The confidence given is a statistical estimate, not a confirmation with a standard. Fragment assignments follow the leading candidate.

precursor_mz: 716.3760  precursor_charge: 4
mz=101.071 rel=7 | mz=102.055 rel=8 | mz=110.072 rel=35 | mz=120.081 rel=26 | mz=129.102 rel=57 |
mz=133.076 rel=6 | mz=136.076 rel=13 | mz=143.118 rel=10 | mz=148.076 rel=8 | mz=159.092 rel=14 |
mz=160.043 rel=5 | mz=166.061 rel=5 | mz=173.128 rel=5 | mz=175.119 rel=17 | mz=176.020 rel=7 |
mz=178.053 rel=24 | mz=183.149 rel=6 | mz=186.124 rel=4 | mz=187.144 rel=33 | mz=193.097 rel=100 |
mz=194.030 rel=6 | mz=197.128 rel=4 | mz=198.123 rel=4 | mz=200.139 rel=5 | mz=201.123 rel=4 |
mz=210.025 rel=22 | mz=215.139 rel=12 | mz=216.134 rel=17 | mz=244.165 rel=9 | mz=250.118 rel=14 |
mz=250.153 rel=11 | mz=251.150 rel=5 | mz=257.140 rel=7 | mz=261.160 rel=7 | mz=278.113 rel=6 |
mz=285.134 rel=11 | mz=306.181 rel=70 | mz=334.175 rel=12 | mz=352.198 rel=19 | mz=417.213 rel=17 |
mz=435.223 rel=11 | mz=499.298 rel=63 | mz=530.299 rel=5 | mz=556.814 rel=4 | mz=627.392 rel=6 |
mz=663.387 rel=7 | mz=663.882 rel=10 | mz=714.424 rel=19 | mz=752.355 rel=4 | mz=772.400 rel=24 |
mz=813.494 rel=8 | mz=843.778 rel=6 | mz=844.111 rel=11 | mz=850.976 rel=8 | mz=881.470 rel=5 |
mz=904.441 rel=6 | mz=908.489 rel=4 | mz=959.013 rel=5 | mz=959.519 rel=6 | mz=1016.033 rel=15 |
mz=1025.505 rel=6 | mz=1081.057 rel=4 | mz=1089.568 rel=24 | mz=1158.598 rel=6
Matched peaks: 175.119 [y1 +R] | 499.298 [y4 +PIN] | 250.153 [y4^2+] | 627.392 [y5 +K] | 714.424 [y6 +S] | 813.494 [y7 +V] | 850.976 [y15^2+] | 908.489 [y16^2+ +D] | 959.013 [y17^2+ +T] | 1016.033 [y18^2+ +N] | 1089.568 [y19^2+ +F] | 772.400 [y20^3+ +H] | 843.778 [y22^3+ +TI] | 881.470 [y23^3+ +I] | 334.175 [b2 +(+57.02)-YI] | 435.223 [b3 +T] | 904.441 [b15^2+] | 1025.505 [b17^2+ +IE] | 1081.057 [y19-17^2+] | 417.213 [b3-18] | 530.299 [b4-18] | 193.097 [a1] | 306.181 [a2] | 187.144 [IT-28 internal] | 197.128 [IT-18 internal] | 198.123 [SK-18 internal] | 215.139 [IT internal] | 216.134 [SK internal] | 251.150 [IH internal] | 257.140 [HF-28 internal] | 285.134 [HF internal] | 352.198 [TIH internal] | 102.055 [immonium E] | 110.072 [immonium H] | 120.081 [immonium F] | 136.076 [immonium Y] | 844.111 [y22^3+ isotope] | 959.519 [y17^2+ isotope]
Proposed peptide: (+57.02)-YITIHFNTDSSRPFAIEVSKPINR - 0.80

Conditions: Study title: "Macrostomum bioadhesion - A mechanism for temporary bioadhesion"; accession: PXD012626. Sample species: Macrostomum lignano. The digestion used trypsin. Spectra from Q Exactive, fragmentation method HCD.